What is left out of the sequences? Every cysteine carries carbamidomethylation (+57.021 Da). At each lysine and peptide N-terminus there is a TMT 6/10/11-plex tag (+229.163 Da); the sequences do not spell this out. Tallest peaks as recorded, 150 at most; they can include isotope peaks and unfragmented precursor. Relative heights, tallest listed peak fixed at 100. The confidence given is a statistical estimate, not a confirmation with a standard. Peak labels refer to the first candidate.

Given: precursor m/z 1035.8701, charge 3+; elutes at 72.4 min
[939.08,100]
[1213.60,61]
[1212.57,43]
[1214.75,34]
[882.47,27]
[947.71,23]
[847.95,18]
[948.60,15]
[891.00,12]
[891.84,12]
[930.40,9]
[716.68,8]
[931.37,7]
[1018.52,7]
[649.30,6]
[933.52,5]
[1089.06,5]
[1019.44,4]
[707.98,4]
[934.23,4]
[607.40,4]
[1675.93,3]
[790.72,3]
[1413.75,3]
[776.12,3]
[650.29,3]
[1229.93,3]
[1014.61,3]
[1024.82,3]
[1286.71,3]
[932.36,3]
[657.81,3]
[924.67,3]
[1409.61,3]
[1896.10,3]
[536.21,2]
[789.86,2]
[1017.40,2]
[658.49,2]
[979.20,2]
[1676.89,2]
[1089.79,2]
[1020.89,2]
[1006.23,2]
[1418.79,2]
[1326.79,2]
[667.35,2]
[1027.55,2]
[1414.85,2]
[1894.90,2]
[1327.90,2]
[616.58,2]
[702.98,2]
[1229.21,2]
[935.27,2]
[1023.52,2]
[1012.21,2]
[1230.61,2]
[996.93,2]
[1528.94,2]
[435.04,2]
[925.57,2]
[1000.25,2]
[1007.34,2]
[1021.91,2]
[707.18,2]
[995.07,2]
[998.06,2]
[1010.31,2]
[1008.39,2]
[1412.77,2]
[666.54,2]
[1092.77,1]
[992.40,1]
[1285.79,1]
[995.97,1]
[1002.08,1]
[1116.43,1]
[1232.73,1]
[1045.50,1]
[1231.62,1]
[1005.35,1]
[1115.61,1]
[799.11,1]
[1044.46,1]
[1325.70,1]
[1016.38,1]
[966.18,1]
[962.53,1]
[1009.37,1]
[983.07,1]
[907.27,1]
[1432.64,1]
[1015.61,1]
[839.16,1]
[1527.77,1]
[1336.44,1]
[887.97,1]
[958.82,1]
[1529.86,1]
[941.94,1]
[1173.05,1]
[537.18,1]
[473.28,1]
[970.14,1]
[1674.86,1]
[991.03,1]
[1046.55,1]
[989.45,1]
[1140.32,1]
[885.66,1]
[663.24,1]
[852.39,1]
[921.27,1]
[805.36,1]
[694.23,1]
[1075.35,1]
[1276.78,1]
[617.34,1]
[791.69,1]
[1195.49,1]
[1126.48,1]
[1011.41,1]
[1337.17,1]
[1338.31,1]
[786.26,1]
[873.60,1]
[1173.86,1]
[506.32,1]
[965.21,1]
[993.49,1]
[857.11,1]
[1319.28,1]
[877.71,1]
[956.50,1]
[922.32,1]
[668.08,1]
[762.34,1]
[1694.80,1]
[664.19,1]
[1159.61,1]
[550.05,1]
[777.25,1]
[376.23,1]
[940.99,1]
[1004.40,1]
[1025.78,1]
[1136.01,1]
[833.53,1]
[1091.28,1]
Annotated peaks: 536.21 y4, 1212.57 y11, 789.86 b12^2, 891.00 b14^2 +DS, 947.71 b15^2 +I, 1027.55 y9-NH3, 1213.60 b9-H2O, 930.40 b6 or y8, 537.18 y4 iso1, 1214.75 b9-H2O iso1
Candidate peptides:
#1 QYQHGSVSDTVFDSIPANPALLTYPR 0.99
Modified residues: only the fixed ones; Chemical formula: C137[13C]4H214N35[15N]O43; Theoretical neutral mass: 3104.5770 Da; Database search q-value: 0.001; Protein: Plakophilin-2 (PKP2, Q99959); Protein positions: 220-245; Precursor neutral mass: 3104.588 Da; Order not shown by the fragments: Q1-F12, D13-S14, P16-L22, T23-R26

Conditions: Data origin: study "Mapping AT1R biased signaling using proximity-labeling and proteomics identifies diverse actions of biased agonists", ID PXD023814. The sample is from Homo sapiens. Doxycycline-induced AT1R-APEX cells, biotin-phenol/H2O2 labeling, TCA precipitation, streptavidin enrichment, LysC/trypsin on-bead digestion, SL-TMT labeling and pooling, Sep-Pak C18; Orbitrap Fusion / Fusion Lumos LC-MS/MS. The peptides come from proteins digested with trypsin. The spectra were recorded with CID fragmentation. Low-resolution MS/MS; allow 0.5 m/z on fragment masses.